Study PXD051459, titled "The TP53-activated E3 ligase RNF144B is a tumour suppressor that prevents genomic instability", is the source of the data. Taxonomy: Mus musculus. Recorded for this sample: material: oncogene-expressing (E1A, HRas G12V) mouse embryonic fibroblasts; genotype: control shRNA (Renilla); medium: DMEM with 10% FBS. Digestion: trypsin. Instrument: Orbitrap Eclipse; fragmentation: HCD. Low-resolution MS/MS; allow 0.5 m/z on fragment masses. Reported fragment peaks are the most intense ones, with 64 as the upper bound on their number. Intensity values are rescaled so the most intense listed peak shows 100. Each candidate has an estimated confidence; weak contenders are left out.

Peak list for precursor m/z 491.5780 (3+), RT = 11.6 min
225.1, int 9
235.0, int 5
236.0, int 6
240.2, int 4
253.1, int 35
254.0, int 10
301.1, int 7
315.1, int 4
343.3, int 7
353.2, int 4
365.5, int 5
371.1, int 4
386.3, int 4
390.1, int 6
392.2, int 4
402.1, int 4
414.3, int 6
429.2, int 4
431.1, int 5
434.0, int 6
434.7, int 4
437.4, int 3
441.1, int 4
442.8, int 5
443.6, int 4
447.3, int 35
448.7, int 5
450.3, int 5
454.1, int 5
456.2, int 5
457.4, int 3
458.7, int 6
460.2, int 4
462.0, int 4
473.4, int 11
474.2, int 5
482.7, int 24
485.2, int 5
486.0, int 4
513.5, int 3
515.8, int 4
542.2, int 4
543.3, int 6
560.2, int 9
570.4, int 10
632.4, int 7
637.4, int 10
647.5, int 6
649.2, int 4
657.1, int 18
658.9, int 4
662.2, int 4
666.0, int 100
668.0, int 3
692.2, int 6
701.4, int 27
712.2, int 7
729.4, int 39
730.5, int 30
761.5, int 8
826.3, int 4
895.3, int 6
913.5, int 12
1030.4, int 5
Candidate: AAGSRPGDGGSLGSGAR
Probability: 99%
Modified residues: none
Mass error: -0.4 ppm
Share of listed intensity explained: 38%
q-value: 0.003
From protein: Protein CDV3 (Cdv3, Q4VAA2)
Precursor neutral mass: 1471.712 Da
Specificity: one end was not made by the enzyme
Annotation:
ion	m/z
y5	447.3
b11++	457.4
y12++	515.8
y6	560.2
y14++	637.4
y7	647.5
y15-H2O++	657.1
y15++	666.0
y16++	701.4
y9	761.5
b11	913.5